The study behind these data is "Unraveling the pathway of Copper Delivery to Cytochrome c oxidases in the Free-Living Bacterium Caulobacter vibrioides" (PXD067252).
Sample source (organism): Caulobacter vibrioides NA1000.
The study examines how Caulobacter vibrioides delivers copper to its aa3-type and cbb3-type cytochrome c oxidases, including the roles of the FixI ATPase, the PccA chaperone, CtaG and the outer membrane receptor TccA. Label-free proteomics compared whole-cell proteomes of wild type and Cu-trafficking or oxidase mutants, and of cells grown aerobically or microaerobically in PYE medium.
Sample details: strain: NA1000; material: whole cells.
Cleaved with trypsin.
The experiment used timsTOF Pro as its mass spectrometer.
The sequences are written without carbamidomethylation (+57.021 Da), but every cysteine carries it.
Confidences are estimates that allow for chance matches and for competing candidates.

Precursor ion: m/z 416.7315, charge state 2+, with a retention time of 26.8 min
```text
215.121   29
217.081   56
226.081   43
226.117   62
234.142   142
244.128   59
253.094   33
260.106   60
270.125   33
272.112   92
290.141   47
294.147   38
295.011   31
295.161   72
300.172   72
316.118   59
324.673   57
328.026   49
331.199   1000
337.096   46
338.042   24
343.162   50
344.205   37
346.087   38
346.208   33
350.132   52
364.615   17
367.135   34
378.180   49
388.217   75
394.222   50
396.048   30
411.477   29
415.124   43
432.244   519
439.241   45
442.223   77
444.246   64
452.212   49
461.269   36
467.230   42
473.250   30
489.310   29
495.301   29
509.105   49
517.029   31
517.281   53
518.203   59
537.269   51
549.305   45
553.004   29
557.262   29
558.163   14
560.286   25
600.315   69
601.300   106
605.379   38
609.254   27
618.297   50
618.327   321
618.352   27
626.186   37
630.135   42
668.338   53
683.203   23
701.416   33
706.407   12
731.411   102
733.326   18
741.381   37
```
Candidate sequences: {"TLWTPSK": 0.99}
PTMs: none | Formula: C39H61N9O11 | Calculated monoisotopic mass: 831.4491 Da | Precursor mass error: -0.7 ppm | Intensity explained: 48% | Bonds covered: 5 of 6 | Protein match: DNA 3'-5' helicase (uvrD, A0A0H3C7U0) | Location: 343-349 | Organism: Caulobacter vibrioides | Neutral mass: 831.448 Da
Peak labels: [(234.142, "y2"), (331.199, "y3"), (432.244, "y4"), (618.327, "y5"), (731.411, "y6"), (600.315, "y5-H2O"), (601.300, "y5-NH3"), (668.338, "b6-H2O"), (300.172, "int(LW)")]